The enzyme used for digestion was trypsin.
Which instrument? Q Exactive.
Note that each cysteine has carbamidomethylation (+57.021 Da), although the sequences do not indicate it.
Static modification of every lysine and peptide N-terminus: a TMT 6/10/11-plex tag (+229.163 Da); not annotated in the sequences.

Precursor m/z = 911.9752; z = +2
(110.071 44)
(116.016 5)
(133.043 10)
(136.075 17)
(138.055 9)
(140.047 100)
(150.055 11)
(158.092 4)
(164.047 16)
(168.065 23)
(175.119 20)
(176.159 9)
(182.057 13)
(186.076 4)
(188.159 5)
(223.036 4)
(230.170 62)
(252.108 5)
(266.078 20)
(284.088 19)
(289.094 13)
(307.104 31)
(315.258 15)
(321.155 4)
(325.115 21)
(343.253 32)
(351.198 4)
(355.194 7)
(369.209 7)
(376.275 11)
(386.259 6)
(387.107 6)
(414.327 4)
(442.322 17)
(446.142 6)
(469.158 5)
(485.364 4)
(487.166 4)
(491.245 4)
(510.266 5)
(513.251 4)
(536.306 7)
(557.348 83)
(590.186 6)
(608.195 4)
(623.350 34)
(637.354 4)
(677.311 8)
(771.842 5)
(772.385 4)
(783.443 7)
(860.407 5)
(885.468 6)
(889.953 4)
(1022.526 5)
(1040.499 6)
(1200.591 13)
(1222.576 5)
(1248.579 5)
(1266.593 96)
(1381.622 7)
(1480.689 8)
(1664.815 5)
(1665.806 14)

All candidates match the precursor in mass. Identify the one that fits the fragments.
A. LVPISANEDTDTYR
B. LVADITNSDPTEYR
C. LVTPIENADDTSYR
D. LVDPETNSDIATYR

Option D.

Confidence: confident, 99%
Interpreted peaks:
136.075,imm. Y
158.092,y1-NH3
175.119,y1
230.170,cleaved tag
315.258,a1
321.155,y2-NH3
343.253,b1
414.327,a2
442.322,b2
510.266,y4
557.348,b3
623.350,y5
783.443,b5
1040.499,y9
1200.591,b9
1248.579,y11-H2O
1266.593,y11
1381.622,y12
1480.689,y13